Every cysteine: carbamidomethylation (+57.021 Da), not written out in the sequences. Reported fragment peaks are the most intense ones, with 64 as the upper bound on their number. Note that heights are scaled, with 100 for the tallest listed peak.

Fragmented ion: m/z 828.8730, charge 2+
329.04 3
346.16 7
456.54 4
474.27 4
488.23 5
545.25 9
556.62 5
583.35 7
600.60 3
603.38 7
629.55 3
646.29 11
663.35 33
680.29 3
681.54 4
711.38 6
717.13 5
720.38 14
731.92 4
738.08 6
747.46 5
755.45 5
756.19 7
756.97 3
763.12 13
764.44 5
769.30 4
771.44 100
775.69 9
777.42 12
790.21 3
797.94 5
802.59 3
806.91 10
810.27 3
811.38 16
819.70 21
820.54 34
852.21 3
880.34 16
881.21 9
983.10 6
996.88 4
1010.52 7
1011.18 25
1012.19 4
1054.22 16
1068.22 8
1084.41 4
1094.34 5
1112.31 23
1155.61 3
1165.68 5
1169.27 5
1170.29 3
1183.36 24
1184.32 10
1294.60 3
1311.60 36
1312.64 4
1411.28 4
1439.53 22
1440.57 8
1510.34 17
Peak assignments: 329.04 = y3-NH3, 346.16 = y3, 474.27 = y4, 488.23 = b4, 545.25 = y5, 646.29 = y6, 663.35 = y11^2+, 717.13 = b6, 720.38 = b12^2+, 771.44 = y13^2+, 777.42 = y7, 819.70 = precursor-H2O^2+, 852.21 = a7, 880.34 = b7, 881.21 = b7 M+1, 1011.18 = b8, 1012.19 = b8 M+1, 1054.22 = y9, 1084.41 = a9, 1094.34 = b9-H2O, 1112.31 = b9, 1183.36 = b10, 1184.32 = b10 M+1, 1311.60 = b11, 1312.64 = b11 M+1, 1439.53 = b12, 1510.34 = b13
Proposed sequence: DTDRDNYMTAQQAK [0.99]
Mods: none
Formula: C66H105N21O27S
Source protein: ATP-dependent Clp protease proteolytic subunit (clpP, A0A2T5IN87)
Position in protein: 168-181
Organism: Trichococcus patagoniensis
Precursor neutral mass: 1655.731 Da
Residues the ladder does not order: T2-D3

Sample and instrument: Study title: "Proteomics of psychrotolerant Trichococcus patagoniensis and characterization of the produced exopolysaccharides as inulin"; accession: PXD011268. Species: Trichococcus patagoniensis. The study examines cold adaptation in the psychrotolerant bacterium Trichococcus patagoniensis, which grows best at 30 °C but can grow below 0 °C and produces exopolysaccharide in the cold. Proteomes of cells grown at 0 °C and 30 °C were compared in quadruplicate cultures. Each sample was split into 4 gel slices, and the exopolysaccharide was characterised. The sample: strain: DSM 18806T; material: cells; treatment: growth at 30 °C; extract: French press lysate, in-gel tryptic digest; fraction: gel slice d. Protease for the digest: trypsin. The mass spectrometer used was LTQ Orbitrap, with CID as the fragmentation method. Expect fragment mass errors of up to 0.5 m/z.